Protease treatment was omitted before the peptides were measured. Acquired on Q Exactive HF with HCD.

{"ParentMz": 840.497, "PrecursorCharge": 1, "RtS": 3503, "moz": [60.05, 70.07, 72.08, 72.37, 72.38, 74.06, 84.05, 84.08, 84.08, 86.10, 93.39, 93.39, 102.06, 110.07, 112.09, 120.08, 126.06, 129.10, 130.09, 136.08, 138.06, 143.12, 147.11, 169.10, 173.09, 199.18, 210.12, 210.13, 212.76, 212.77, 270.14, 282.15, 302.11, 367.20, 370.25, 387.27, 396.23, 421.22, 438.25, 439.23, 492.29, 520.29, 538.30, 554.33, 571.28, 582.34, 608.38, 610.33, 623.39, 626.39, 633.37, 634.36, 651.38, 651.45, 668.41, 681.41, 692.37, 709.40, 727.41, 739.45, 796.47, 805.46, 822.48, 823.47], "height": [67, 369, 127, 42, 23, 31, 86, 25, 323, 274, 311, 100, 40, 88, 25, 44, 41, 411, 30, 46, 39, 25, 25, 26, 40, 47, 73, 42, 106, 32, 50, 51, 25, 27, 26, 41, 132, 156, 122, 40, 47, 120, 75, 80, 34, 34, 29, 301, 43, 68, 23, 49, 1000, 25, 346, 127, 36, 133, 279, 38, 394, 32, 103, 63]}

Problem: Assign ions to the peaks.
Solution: y3 at 387.27; y6 at 668.41; y7 at 739.45; b2 at 173.09; b3 at 270.14; b4 at 367.20; b6 at 610.33; b7 at 709.40; y5-NH3 at 554.33; y6-NH3 at 651.38; b7-NH3 at 692.37; a1 at 74.06; a6 at 582.34; a7 at 681.41; precursor-H2O at 822.48; precursor-NH3 at 823.47; int(AP) at 169.10; int(PPS) at 282.15; int(PPSR) at 438.25; Imm-S at 60.05; Imm-P at 70.07; Imm-V at 72.08; Imm-L/I at 86.10; Imm-R-NH3 at 112.09

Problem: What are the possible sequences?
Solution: TAPPSRVL, probability 0.99

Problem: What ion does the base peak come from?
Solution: mz=651.38; ion=y6-NH3; description=the last 6 residues (PPSRVL), charge 1+ after loss of ammonia

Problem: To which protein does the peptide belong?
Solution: Stearoyl-CoA desaturase (SCD, O00767), residues 21 to 28.

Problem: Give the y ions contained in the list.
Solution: y3, y6 and y7.